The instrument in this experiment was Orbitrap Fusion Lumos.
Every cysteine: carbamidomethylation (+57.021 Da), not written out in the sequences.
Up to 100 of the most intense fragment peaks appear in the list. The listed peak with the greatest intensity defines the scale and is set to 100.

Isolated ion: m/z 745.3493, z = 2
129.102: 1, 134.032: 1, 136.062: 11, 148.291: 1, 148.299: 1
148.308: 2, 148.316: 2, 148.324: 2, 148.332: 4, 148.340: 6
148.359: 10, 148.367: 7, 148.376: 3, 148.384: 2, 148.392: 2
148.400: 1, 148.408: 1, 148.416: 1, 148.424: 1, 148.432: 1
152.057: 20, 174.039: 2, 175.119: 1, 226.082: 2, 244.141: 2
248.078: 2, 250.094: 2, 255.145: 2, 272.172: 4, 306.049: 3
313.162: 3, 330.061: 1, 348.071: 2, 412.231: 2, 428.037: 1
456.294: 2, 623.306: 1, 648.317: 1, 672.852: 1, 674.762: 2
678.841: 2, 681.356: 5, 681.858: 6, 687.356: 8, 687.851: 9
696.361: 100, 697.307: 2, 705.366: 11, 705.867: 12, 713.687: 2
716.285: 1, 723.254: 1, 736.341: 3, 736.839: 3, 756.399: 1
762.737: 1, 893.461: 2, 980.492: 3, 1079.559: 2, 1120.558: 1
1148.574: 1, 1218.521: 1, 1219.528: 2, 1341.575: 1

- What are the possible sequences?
  RSS[Phospho]VSHGNEAIPR, probability 95%

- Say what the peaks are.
  175.119 = y1, 272.172 = y2, 456.294 = y4, 756.399 = y7, 893.461 = y8, 980.492 = y9, 1079.559 = y10, 244.141 = b2, 1218.521 = b11, 255.145 = y2-NH3, 1148.574 = y11-H3PO4, 313.162 = b3-H3PO4, 412.231 = b4-H3PO4, 716.285 = b6-H2O, 1120.558 = b11-H3PO4, 696.361 = precursor-H3PO4++, 736.341 = precursor-H2O++, 736.839 = precursor-NH3++, 1219.528 = b11 13C

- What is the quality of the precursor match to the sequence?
  The calculated m/z comes out at 745.3490, for an error of +0.4 ppm.